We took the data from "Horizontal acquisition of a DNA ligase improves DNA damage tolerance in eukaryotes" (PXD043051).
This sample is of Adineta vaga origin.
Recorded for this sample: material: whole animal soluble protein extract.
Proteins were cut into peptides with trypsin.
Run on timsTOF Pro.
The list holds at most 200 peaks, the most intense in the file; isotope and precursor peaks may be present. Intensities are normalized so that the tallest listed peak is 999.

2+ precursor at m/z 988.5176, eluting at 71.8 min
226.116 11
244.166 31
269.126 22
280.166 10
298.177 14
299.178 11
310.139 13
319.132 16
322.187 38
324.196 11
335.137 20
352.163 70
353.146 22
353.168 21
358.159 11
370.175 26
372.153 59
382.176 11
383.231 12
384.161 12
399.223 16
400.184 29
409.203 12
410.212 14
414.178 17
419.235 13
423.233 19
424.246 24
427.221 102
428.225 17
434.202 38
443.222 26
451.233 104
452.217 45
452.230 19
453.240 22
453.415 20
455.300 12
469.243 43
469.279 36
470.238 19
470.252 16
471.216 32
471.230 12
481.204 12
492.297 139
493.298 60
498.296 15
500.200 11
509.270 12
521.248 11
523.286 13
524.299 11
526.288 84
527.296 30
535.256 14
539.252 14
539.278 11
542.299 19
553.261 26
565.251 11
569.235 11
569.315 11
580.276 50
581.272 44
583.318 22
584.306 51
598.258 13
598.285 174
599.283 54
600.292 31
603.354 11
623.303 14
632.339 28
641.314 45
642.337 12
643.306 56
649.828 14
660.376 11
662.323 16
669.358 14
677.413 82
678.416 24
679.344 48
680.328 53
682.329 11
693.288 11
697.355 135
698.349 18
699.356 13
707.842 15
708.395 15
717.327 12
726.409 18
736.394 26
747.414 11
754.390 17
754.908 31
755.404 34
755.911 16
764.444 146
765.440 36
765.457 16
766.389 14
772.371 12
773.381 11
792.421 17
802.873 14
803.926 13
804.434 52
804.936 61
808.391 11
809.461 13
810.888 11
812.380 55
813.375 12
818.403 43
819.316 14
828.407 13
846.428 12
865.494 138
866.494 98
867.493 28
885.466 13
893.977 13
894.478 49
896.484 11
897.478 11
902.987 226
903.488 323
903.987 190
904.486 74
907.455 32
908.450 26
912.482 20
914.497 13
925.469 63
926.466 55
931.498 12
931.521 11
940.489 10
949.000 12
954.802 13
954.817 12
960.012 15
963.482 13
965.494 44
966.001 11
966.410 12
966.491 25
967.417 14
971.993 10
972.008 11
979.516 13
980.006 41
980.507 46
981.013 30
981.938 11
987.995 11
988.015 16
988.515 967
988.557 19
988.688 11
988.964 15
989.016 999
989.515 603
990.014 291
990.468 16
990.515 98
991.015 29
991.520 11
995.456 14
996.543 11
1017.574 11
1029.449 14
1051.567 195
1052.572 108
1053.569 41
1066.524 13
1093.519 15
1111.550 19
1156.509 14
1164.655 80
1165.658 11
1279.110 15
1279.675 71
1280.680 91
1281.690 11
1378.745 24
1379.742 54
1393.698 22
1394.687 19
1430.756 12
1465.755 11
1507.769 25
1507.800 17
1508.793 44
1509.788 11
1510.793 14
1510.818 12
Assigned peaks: 322.187 (y2 +FR), 492.297 (y4 +GL), 677.413 (y5 +K[Carbamidomethyl]), 764.444 (y6 +S), 865.494 (y7 +T), 1051.567 (y8 +W), 526.288 (y8^2), 1164.655 (y9 +L), 1279.675 (y10 +D), 1378.745 (y11 +V), 1507.800 (y12 +E), 754.390 (y12^2), 803.926 (y13^2 +V), 902.987 (y15^2 +PT), 960.012 (y16^2 +N), 269.126 (b3 +GNP), 370.175 (b4 +T), 469.243 (b5 +V), 598.285 (b6 +E), 697.355 (b7 +V), 812.380 (b8 +D), 925.469 (b9 +L), 1111.550 (b10 +W), 660.376 (y5-NH3), 747.414 (y6-NH3), 893.977 (y15-H2O^2), 894.478 (y15-NH3^2), 352.163 (b4-H2O), 353.146 (b4-NH3), 451.233 (b5-H2O), 452.217 (b5-NH3), 580.276 (b6-H2O), 679.344 (b7-H2O), 680.328 (b7-NH3), 907.455 (b9-H2O), 1093.519 (b10-H2O), 669.358 (a7), 897.478 (a9), 979.516 (p-H2O^2), 980.006 (p-NH3^2), 988.515 (p^2), 280.166 (PTV-H2O internal), 298.177 (PTV internal), 427.221 (PTVE internal), 641.314 (PTVEVD internal), 353.168 (b4-H2O 13C), 428.225 (PTVE internal 13C), 493.298 (y4 13C), 599.283 (b6 13C), 600.292 (b6 13C2), 678.416 (y5 13C), 866.494 (y7 13C), 867.493 (y7 13C2), 903.488 (y15^2 13C), 903.987 (y15^2 13C2), 904.486 (y15^2 13C3), 908.450 (b9-H2O 13C), 926.466 (b9 13C), 980.507 (p-NH3^2 13C), 981.013 (p-NH3^2 13C2), 1052.572 (y8 13C), 1053.569 (y8 13C2), 1165.658 (y9 13C), 1280.680 (y10 13C), 1281.690 (y10 13C2)
Ranked matches:
1. GNPTVEVDLWTSK[Carbamidomethyl]GLFR (75%)
Observed mass: 1975.021 Da